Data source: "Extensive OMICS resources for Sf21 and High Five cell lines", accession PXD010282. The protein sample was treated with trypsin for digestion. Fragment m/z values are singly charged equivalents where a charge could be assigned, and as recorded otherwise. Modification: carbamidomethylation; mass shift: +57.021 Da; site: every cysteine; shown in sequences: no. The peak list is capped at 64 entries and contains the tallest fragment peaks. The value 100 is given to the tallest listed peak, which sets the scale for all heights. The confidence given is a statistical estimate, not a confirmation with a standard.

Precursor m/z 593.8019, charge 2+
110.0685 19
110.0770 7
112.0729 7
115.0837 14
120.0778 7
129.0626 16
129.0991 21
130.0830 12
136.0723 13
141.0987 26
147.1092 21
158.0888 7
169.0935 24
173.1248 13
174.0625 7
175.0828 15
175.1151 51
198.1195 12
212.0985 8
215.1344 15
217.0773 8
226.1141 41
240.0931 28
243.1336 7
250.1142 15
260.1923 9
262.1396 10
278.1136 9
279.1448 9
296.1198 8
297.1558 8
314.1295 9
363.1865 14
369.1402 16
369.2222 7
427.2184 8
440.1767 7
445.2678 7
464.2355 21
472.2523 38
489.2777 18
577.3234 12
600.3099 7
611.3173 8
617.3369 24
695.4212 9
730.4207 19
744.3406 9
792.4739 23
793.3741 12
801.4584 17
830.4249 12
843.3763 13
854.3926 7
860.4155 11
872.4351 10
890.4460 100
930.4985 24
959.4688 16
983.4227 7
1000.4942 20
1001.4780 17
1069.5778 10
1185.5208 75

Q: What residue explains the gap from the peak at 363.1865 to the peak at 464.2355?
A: The gap is 101.0490, which matches threonine (T), residue mass 101.0477.

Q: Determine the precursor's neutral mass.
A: 1185.589 Da, calculated as (m/z − 1.00728) × 2.

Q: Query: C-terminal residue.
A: K (lysine).

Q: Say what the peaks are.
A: 262.1396 [y2 +DK], 363.1865 [y3 +T], 464.2355 [y4 +T], 577.3234 [y5 +L], 890.4460 [y8 +PSE], 297.1558 [b3 +APQ], 872.4351 [y8-18], 1000.4942 [y9-18], 1001.4780 [y9-17], 279.1448 [b3-18], 427.2184 [int PSEL]

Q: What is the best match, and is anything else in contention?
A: APQPSELTTDK
Certainty: 0.99

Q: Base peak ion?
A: mz=890.4460; ion=y8; description=the last 8 residues (PSELTTDK), charge 1+

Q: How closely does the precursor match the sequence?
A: Error in ppm: +1.3 (calculated m/z 593.8011).